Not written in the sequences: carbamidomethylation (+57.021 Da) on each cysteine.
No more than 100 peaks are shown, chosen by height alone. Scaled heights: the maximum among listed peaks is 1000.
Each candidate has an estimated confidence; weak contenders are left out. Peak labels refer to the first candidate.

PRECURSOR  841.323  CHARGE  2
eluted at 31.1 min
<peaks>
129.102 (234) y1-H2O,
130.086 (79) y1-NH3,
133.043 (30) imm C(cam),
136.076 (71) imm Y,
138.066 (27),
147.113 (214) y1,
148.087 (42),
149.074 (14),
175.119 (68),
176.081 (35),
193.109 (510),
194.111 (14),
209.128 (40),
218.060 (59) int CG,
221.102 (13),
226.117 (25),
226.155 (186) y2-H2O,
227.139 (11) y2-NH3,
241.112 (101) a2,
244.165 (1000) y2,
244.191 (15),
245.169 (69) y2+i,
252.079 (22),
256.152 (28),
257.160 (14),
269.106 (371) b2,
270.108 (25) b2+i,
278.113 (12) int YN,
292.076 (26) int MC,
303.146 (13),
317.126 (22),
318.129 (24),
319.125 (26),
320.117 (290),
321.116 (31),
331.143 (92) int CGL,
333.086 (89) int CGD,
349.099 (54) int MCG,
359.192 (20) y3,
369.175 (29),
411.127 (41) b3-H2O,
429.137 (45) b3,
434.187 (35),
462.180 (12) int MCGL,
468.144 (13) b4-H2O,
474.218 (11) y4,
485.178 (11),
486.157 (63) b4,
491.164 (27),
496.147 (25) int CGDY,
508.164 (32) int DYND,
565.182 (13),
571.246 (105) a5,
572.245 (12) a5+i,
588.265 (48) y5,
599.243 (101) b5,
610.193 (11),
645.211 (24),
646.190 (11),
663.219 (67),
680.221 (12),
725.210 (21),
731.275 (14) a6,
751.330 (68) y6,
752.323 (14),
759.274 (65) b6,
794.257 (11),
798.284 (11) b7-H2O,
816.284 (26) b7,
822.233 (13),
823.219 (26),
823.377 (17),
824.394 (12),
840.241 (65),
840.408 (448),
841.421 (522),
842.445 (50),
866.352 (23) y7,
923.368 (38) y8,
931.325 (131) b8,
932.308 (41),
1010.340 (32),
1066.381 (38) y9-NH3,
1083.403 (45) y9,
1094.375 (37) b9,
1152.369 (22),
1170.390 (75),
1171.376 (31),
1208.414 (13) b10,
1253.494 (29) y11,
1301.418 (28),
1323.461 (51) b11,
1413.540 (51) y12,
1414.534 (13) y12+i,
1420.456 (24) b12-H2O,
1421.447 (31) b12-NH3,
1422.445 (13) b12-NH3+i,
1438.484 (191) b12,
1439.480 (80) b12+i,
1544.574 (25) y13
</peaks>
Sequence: HMCGLCGDYNDDPK (prob. 99%)
Backbone bonds with an ion: 13 of 13
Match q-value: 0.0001
Species: Mus musculus
Measured neutral mass: 1680.631 Da

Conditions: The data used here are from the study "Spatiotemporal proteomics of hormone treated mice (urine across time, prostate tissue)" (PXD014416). The sample is from Mus musculus. Recorded for this sample: material: prostate; treatment: untreated; time: 8 weeks. Peptides were produced with trypsin as the protease. Acquisition details: instrument Q Exactive, fragmentation HCD.